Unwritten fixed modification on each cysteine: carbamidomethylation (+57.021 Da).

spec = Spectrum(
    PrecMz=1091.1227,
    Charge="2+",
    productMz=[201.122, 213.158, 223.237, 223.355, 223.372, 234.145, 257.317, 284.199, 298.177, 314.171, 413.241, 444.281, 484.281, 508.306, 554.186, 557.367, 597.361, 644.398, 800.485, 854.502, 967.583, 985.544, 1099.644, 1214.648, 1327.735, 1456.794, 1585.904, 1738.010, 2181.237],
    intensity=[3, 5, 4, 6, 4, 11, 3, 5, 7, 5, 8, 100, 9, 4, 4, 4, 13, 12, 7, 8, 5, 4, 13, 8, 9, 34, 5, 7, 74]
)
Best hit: LVAELAKEIDAEVGVSLPISK (prob. 0.99)
Modifications: none
Elemental formula: C98H169N23O32
Mass error: +0.2 ppm
Share of listed intensity explained: 88%
Cleavages seen: 13 of 20
Protein's organism: Nitrososphaera viennensis
Order not fixed by the main ion series: L1-V2, L5-A6, A11-V13, G14-V15, P18-I19, S20-K21
Identified fragments: 234.145 (y2), 444.281 (y4), 557.367 (y5), 644.398 (y6), 800.485 (y8), 1099.644 (y11), 1214.648 (y12), 1327.735 (y13), 1456.794 (y14), 213.158 (b2), 284.199 (b3), 413.241 (b4), 597.361 (b6), 854.502 (b8), 967.583 (b9), 508.306 (b5-H2O), 2181.237 (p), 201.122 (SL internal), 298.177 (SLP internal), 314.171 (AEL internal)

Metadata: Sampled organism(s): Nitrososphaera viennensis EN76. Experimental condition: strain: EN76; material: cells; treatment: copper limitation (TETA chelator); time: 13 days; extract: TRIzol protein extract. Proteins were proteolysed with trypsin. Spectra from Q Exactive Plus. Fragments with a clear isotope pattern were recalculated as singly charged ions.